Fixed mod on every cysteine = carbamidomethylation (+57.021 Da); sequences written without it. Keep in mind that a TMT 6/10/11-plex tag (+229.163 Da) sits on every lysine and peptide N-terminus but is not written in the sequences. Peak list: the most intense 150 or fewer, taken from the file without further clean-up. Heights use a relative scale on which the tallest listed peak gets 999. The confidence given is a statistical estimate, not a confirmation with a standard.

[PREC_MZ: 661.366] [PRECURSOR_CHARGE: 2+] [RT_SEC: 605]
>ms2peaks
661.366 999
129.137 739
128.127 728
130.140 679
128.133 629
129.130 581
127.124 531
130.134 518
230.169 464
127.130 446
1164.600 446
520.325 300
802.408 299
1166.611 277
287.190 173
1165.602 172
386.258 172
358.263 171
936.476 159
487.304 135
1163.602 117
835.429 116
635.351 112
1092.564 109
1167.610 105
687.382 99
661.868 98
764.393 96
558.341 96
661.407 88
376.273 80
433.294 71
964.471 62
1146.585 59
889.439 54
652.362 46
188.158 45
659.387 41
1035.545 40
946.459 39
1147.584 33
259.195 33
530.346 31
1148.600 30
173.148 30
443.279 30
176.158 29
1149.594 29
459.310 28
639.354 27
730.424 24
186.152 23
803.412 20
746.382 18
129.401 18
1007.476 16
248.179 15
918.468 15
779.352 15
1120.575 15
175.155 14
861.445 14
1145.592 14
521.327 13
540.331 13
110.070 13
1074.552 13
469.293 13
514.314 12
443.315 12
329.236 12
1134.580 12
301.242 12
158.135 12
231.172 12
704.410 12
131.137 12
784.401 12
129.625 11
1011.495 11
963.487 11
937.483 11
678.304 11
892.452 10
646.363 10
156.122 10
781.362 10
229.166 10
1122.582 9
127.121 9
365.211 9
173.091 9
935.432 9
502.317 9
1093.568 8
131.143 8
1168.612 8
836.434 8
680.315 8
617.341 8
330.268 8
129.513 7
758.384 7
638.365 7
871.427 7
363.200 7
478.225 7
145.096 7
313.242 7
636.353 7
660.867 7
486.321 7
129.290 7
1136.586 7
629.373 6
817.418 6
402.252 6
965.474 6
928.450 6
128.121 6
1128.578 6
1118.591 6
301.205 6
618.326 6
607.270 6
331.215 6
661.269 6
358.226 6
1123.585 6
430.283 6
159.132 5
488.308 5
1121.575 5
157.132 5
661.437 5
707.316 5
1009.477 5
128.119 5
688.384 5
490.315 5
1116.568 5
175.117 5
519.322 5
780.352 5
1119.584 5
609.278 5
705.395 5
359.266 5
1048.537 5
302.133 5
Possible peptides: {"GVTAEDSGK": 0.99}
Calculated monoisotopic mass: 1320.7291 Da
Matched intensity: 80%
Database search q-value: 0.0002
Measured neutral mass: 1320.717 Da
Order not fixed by the main ion series: none
Peak annotations:
ion	m/z
tag reporter	127.121
tag reporter	127.124
tag reporter	127.130
tag reporter	128.127
tag reporter	128.133
tag reporter	129.130
tag reporter	129.137
tag reporter	130.134
tag reporter	130.140
tag reporter	131.137
tag reporter	131.143
internal TA-CO	145.096
internal TA	173.091
cleaved tag	230.169
cleaved tag M+1	231.172
a1	259.195
b1	287.190
internal TAE	302.133
a2	358.263
a2 M+1	359.266
y1	376.273
b2	386.258
y2	433.294
a3	459.310
b3-H2O	469.293
b3	487.304
b3 M+1	488.308
y3-H2O	502.317
y3	520.325
y3 M+1	521.327
a4	530.346
b4-H2O	540.331
b4	558.341
y4-H2O	617.341
y4-NH3	618.326
y4	635.351
y4 M+1	636.353
precursor-H2O^2+	652.362
a5	659.387
precursor^2+	661.366
precursor^2+ M+1	661.868
b5	687.382
b5 M+1	688.384
y5-H2O	746.382
y5	764.393
b6-H2O	784.401
b6	802.408
b6 M+1	803.412
y6-H2O	817.418
y6	835.429
y6 M+1	836.434
a7	861.445
b7-H2O	871.427
b7	889.439
y7-H2O	918.468
b8-H2O	928.450
y7	936.476
y7 M+1	937.483
b8	946.459
y8	1035.545

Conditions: Protein digestion was performed with trypsin. The peptide ions were fragmented by HCD.